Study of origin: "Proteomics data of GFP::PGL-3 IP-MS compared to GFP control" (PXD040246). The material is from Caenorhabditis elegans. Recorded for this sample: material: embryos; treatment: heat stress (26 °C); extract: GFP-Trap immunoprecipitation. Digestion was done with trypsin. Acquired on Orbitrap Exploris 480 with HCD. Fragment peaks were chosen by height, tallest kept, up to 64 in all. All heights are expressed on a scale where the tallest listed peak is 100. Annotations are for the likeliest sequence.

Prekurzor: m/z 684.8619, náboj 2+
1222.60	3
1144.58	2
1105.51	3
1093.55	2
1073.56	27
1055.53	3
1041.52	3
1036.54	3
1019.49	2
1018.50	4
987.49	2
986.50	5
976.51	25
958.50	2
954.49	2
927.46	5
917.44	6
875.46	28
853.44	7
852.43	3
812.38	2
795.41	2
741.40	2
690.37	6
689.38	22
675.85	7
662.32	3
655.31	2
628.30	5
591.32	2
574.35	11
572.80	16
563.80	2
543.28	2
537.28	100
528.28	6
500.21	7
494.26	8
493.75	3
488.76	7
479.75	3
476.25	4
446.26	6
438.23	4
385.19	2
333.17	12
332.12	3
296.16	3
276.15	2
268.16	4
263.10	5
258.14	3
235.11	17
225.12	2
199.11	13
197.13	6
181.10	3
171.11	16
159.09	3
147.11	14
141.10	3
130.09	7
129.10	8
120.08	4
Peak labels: 147.11 = y1 +K, 276.15 = y2 +E, 333.17 = y3 +G, 446.26 = y4 +L, 574.35 = y5 +K, 689.38 = y6 +D, 875.46 = y7 +W, 438.23 = y7²⁺, 976.51 = y8 +T, 488.76 = y8²⁺, 1073.56 = y9 +P, 537.28 = y9²⁺, 572.80 = y10²⁺ +A, 225.12 = b2 +(pyro)-QL, 296.16 = b3 +A, 494.26 = b5 +PT, 1036.54 = b9, 1093.55 = b10 +G, 1222.60 = b11 +E, 129.10 = y1-H2O, 130.09 = y1-NH3, 258.14 = y2-H2O, 958.50 = y8-H2O, 479.75 = y8-H2O²⁺, 528.28 = y9-H2O²⁺, 563.80 = y10-H2O²⁺, 476.25 = b5-H2O, 662.32 = b6-H2O, 197.13 = a2, 268.16 = a3, 675.85 = precursor-H2O²⁺, 171.11 = internal-LG, 181.10 = internal-PT-H2O, 199.11 = internal-PT, 500.21 = internal-PTWD, 159.09 = imm W
Peptide candidates:
* (pyro)-QLAPTWDKLGEK	0.99
Modified residues: cyclisation to pyroglutamate on the N-terminus
Monoisotopic mass: 1367.7085 Da
Bond coverage: 10 of 11
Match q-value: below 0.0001
Organism: Caenorhabditis elegans
Residues whose order the peaks leave open: Q1-L2